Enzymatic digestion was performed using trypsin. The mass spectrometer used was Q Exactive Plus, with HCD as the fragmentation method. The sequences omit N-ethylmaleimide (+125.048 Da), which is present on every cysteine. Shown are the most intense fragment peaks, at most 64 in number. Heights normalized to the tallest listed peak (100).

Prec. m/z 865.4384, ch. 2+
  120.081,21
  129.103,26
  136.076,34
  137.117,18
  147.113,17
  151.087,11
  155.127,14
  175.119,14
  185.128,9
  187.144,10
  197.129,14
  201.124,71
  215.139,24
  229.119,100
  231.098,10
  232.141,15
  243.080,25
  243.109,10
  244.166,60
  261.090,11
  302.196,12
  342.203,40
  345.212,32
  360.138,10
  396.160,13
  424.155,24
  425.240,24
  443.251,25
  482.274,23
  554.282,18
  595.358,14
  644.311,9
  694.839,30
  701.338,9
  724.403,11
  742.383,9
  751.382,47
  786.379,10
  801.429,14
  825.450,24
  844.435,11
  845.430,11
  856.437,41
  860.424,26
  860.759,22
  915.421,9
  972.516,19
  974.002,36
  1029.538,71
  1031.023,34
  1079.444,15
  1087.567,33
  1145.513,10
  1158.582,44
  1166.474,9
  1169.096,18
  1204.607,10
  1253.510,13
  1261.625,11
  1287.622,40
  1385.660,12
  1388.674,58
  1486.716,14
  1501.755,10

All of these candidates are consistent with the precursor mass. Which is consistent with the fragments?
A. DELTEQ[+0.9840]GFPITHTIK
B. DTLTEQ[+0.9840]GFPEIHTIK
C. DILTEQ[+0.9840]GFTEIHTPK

Answer C: DILTEQ[+0.9840]GFTEIHTPK. The counts of b and y ions that match are 1 for A, 1 for B and 22 for C.

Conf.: 0.99
Marked peaks: 147.113 -> y1; 244.166 -> y2; 345.212 -> y3; 482.274 -> y4; 595.358 -> y5; 724.403 -> y6; 825.450 -> y7; 972.516 -> y8; 1029.538 -> y9; 1158.582 -> y10; 1287.622 -> y11; 644.311 -> y11(2+); 1388.674 -> y12; 694.839 -> y12(2+); 1501.755 -> y13; 751.382 -> y13(2+); 229.119 -> b2; 342.203 -> b3; 443.251 -> b4; 701.338 -> b6; 1385.660 -> b12; 1486.716 -> b13; 129.103 -> y1-H2O; 742.383 -> y13-H2O(2+); 425.240 -> b4-H2O; 554.282 -> b5-H2O; 201.124 -> a2; 856.437 -> p-H2O(2+); 187.144 -> internal LT-CO; 197.129 -> internal LT-H2O; 215.139 -> internal LT; 231.098 -> internal TE; 360.138 -> internal TEQ[+0.9840]; 120.081 -> Imm-F